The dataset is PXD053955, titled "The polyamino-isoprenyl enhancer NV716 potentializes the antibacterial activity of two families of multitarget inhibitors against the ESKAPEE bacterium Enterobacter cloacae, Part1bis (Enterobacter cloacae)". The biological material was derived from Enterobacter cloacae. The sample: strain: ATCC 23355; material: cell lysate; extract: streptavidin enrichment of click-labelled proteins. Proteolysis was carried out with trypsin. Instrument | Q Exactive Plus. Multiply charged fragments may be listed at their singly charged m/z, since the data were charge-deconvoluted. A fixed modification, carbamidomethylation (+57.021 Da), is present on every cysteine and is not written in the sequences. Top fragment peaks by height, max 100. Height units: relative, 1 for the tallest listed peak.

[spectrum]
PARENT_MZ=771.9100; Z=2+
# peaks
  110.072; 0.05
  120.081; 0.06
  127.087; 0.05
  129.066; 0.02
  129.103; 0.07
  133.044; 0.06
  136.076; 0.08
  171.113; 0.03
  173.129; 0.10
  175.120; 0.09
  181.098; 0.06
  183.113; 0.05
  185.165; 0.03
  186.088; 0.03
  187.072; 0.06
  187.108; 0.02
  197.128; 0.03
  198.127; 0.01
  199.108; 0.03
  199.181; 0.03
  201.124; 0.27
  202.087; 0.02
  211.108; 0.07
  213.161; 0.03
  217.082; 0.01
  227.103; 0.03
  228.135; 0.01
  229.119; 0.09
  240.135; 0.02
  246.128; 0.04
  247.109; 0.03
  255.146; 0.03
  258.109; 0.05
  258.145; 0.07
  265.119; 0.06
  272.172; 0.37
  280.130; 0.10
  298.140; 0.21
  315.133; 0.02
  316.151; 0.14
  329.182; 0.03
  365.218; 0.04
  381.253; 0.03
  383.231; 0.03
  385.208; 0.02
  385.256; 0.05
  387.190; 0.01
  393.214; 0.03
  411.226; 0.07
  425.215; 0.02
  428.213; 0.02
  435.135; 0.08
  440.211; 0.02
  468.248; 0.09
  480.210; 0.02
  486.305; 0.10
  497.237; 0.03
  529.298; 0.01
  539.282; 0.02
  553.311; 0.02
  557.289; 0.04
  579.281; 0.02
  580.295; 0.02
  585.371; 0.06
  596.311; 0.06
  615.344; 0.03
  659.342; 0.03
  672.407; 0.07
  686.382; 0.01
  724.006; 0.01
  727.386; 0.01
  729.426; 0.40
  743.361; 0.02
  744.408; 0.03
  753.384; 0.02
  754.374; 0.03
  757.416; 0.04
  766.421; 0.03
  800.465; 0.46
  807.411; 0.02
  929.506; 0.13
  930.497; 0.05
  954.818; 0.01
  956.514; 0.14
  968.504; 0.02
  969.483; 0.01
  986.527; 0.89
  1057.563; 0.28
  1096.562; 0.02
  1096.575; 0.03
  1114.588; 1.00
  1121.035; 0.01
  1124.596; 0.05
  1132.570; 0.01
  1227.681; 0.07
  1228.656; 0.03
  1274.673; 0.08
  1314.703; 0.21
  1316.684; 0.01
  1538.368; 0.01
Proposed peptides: {"EVSLGAGEAGSVTIPR": "99%"}
Elemental formula: C65H111N19O24
Bond coverage: 14 of 15
From protein: serine-type D-Ala-D-Ala carboxypeptidase (dacC, A0A7H8UMD3)
Protein's organism: Enterobacter cloacae
Residues whose order the peaks leave open: E1-V2
Interpreted peaks: internal GA = 129.066, internal LG = 171.113, y1 = 175.120, internal GAG = 186.088, internal GE = 187.072, internal VS = 187.108, a2 = 201.124, b2-H2O = 211.108, b2 = 229.119, internal SLG-H2O = 240.135, y2-NH3 = 255.146, internal AGE = 258.109, internal SLG = 258.145, y2 = 272.172, b3-H2O = 298.140, internal GAGE = 315.133, b3 = 316.151, internal SLGA = 329.182, y3 = 385.256, b4-H2O = 411.226, b5-H2O = 468.248, y4 = 486.305, a6 = 529.298, b6-H2O = 539.282, b6 = 557.289, y5 = 585.371, b7-H2O = 596.311, y6 = 672.407, y7 = 729.426, b8 = 743.361, y8 = 800.465, y9 = 929.506, y10 = 986.527, y11 = 1057.563, y12-H2O = 1096.575, y12 = 1114.588, y13 = 1227.681, y14 = 1314.703